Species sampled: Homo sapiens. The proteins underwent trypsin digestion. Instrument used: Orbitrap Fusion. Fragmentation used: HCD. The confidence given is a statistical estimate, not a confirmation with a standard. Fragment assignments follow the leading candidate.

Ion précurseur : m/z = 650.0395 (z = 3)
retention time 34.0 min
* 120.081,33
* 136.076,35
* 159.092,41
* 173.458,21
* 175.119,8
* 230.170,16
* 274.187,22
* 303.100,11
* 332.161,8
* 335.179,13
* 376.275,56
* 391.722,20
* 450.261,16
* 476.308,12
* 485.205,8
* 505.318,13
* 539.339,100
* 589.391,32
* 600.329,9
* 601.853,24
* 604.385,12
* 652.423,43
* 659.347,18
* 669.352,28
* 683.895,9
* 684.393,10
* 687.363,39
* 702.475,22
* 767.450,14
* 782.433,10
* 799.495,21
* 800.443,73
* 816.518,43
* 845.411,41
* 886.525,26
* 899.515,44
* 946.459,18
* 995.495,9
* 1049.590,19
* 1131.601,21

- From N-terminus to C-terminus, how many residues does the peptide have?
  The peptide has 13 residues.

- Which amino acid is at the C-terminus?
  That is lysine (K).

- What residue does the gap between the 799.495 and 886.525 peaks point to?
  gap=87.030; residue=serine (S); residue mass=87.032

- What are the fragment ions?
  376.275 → y1
539.339 → y2
652.423 → y3
799.495 → y4
886.525 → y5
1049.590 → y6
600.329 → b4
687.363 → b5
800.443 → b6
899.515 → b7
669.352 → b5-H2O
782.433 → b6-H2O
1131.601 → b9-H2O
120.081 → immonium F
136.076 → immonium Y
230.170 → whole tag

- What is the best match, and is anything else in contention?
  [TMT6plex]-NANASLVYSFLYK[TMT6plex] (confidence 99%)

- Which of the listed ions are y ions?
  y1, y2, y3, y4, y5 and y6.

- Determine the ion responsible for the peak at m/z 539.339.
  The peak at m/z 539.339 is assigned to y2, which represents the last 2 residues (YK), charge 1+.